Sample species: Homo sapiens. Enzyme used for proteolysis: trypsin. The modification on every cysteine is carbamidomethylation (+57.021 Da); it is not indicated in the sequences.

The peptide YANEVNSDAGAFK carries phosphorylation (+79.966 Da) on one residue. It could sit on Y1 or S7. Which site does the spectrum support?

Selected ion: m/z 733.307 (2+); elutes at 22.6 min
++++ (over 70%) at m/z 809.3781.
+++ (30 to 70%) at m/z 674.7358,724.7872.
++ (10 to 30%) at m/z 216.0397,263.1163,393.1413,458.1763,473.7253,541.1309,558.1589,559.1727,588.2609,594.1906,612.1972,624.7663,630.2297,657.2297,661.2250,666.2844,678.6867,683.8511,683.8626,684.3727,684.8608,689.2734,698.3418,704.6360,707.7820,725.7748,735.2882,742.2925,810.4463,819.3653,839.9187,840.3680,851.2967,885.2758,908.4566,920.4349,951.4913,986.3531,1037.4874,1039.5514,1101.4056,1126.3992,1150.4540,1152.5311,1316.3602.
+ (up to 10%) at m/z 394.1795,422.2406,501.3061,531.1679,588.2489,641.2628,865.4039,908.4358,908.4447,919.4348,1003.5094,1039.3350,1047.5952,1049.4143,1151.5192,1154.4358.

When tested against b_4 at 558.1589, b_5 at 657.2297 and y_8 at 809.3781, the placement at Y1 holds and the placement at S7 does not. Y1 bears the modification, and the peptide is Y(+79.97)ANEVNSDAGAFK.

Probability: 99%
Fragment ions: {"y_4": 422.2406, "y_8": 809.3781, "y_9": 908.4447, "y_10": 1037.4874, "y_11": 1151.5192, "b_4": 558.1589, "b_5": 657.2297, "b_4-NH3": 541.1309, "a_1": 216.0397, "precursor-NH3++": 724.7872}